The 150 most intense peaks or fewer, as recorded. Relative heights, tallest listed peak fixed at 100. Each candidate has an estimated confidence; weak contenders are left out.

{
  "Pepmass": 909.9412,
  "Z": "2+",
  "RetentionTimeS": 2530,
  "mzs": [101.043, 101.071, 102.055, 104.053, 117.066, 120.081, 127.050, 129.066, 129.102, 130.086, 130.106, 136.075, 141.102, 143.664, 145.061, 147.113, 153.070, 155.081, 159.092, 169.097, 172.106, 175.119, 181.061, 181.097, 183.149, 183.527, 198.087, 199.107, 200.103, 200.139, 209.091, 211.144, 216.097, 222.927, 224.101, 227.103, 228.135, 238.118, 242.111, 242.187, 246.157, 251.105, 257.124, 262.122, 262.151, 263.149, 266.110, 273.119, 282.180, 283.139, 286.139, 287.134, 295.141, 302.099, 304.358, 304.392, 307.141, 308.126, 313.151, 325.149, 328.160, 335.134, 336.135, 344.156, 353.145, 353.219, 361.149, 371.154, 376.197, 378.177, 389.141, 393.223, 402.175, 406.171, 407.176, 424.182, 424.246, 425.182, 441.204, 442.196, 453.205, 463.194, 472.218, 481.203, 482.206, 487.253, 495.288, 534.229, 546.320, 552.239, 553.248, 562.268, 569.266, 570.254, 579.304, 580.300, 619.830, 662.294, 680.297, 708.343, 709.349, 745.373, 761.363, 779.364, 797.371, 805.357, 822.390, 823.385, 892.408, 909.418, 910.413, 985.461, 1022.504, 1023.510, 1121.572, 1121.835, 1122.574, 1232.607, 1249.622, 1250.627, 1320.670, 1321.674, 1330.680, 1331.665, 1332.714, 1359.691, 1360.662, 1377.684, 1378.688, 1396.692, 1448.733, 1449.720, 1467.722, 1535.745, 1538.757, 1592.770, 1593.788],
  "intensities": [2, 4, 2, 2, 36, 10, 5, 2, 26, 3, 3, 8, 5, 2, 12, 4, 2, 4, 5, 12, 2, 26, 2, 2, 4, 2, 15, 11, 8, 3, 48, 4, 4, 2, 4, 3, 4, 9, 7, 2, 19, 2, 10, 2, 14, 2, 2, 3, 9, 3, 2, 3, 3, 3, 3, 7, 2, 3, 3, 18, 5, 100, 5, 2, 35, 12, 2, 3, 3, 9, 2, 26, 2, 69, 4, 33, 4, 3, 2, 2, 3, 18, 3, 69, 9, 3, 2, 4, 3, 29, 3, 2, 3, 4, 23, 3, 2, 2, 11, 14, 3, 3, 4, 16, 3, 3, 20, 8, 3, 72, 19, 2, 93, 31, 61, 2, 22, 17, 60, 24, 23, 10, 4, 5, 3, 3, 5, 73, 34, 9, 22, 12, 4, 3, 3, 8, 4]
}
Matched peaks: no assignments
Candidate: not identified
Measured neutral mass: 1817.868 Da

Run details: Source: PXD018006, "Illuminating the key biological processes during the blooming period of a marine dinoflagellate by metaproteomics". This sample is of Prorocentrum donghaiense origin. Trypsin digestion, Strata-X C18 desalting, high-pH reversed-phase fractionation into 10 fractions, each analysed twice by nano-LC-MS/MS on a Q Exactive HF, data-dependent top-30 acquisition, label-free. Conditions of this sample: material: cells (field phytoplankton); setting: coastal sea, dinoflagellate bloom area; extract: tryptic peptides, high-pH reversed-phase fraction. The peptides come from proteins digested with trypsin. Data were collected with HCD fragmentation on Q Exactive HF.